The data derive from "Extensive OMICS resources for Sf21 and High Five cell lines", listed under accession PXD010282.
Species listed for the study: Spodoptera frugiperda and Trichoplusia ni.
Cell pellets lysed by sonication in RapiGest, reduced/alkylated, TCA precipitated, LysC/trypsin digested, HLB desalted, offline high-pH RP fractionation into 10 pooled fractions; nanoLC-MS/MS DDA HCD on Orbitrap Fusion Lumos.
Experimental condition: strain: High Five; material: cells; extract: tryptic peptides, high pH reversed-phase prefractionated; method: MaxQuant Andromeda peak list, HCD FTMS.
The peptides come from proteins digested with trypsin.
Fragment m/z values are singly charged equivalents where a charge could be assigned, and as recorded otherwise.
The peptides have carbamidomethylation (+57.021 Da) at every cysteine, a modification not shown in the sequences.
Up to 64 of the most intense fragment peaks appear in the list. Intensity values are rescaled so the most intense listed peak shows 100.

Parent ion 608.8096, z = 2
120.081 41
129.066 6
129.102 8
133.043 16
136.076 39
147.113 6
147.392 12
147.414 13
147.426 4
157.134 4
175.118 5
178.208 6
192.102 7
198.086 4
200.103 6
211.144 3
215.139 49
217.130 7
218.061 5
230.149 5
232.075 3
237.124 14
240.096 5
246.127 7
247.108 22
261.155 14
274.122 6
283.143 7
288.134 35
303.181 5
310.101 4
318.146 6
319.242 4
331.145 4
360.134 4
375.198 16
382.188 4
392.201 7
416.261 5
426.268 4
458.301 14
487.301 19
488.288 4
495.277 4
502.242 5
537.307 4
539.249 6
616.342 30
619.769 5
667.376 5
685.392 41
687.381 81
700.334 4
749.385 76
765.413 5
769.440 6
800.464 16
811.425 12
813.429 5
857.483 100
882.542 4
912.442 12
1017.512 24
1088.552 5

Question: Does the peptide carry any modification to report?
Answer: The answer is no.

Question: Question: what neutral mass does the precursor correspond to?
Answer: M = (m/z − 1.00728) × 2 = 1215.605 Da.

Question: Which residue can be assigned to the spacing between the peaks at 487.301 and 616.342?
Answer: The gap equals 129.041 and corresponds to glutamate (E), which has a residue mass of 129.043.

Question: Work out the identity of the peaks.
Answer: b(2) 129.066 | Imm-C(cam) 133.043 | y(1) 175.118 | b(3) 200.103 | y(2) 303.181 | internal-CGL 331.145 | b(4) 360.134 | y(3) 416.261 | y(4) 487.301 | y(5) 616.342 | y(6) 687.381 | y(7) 800.464 | y(8) 857.483 | y(9) 1017.512 | y(10) 1088.552

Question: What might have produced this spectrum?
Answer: GAACGLAEALQR [firm, 99%]

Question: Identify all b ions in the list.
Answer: b2, b3 and b4.